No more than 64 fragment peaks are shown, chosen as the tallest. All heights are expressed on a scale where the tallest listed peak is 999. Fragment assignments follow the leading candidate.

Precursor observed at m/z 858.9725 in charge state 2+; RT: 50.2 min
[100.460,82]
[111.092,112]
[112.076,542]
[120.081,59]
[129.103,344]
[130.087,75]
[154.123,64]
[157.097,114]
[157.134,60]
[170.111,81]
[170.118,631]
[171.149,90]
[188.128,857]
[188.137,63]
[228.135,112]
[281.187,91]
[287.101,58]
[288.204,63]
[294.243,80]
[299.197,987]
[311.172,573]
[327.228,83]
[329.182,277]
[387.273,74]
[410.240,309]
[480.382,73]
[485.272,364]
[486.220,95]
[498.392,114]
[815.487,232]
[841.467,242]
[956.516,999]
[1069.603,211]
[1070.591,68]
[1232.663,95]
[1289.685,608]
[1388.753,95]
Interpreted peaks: y2 (288.204), y3 (387.273), y8 (956.516), y9 (1069.603), y10 (1232.663), y11 (1289.685), y12 (1388.753), b1 (157.097), b2 (228.135), b3 (329.182), b5 (485.272), b3-18 (311.172), b4-18 (410.240), a1 (129.103)
Sequence: [Carbamyl]-IATVGYLPTQQDVLR (highly likely, 90%)
Chemical formula: C76H125N21O24; Error: +5.7 ppm; Explained intensity: 47%; Bond coverage: 9 of 14; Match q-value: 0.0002; Protein's organism: Mus musculus; Precursor neutral mass: 1715.930 Da

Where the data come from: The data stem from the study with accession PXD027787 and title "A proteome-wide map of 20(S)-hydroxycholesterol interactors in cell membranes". The sample is from Mus musculus. Experimental condition: strain: NIH3T3; material: cell lysate; extract: biotinylated 20(S)-hydroxycholesterol probe pulldown. Digestion: trypsin. The experiment used HCD for fragmentation.